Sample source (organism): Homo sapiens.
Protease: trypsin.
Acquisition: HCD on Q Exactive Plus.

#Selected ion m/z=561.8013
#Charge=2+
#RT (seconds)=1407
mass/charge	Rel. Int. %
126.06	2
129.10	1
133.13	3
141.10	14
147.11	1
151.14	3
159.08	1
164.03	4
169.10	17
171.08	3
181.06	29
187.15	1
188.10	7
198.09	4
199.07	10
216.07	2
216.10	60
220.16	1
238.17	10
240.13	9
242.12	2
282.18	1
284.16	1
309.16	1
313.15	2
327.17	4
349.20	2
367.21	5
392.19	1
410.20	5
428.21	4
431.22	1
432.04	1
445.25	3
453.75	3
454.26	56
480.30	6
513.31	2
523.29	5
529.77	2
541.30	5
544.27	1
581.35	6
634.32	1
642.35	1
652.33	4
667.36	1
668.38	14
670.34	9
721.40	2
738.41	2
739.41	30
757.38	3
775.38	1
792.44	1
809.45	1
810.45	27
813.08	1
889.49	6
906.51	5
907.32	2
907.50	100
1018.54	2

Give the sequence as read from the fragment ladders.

A precursor at m/z 561.8013 with charge 2+ means a neutral mass of 1121.588 Da.

We read the y series from the C-terminus, starting from water plus a proton (19.018):
y1 151.14: +132.12 = K(+4.03)
y2 238.17: +87.03 = S
y3 367.21: +129.04 = E
y4 480.30: +113.09 = L/I
y5 581.35: +101.05 = T
y6 668.38: +87.03 = S
y7 739.41: +71.03 = A
y8 810.45: +71.04 = A
y9 907.50: +97.05 = P
Mass difference, last y ion to MH+: 215.10 = a gap that could be N + T, or Q + S

So far the sequence reads [gap 215.10]PAASTLESK[+4.0251], with masses in place of the unread parts. Read L as L or I.

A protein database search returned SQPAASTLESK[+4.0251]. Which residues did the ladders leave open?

215.10 Da is SQ, whose residues add up to 215.091.
Its calculated mass is 1121.587 Da, and the precursor gives 1121.588.

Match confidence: firm, 99%
Peaks accounted for: 151.14 = y1, 238.17 = y2, 367.21 = y3, 480.30 = y4, 581.35 = y5, 668.38 = y6, 739.41 = y7, 810.45 = y8, 907.50 = y9, 454.26 = y9²⁺, 216.10 = b2, 133.13 = y1-H2O, 220.16 = y2-H2O, 349.20 = y3-H2O, 721.40 = y7-H2O, 792.44 = y8-H2O, 889.49 = y9-H2O, 445.25 = y9-H2O²⁺, 1018.54 = y10-NH3, 198.09 = b2-H2O, 199.07 = b2-NH3, 188.10 = a2, 141.10 = internal PA-CO, 159.08 = internal AS, 169.10 = internal PA, 240.13 = internal PAA, 327.17 = internal PAAS, 428.21 = internal PAAST, 431.22 = internal STLE, 541.30 = internal PAASTL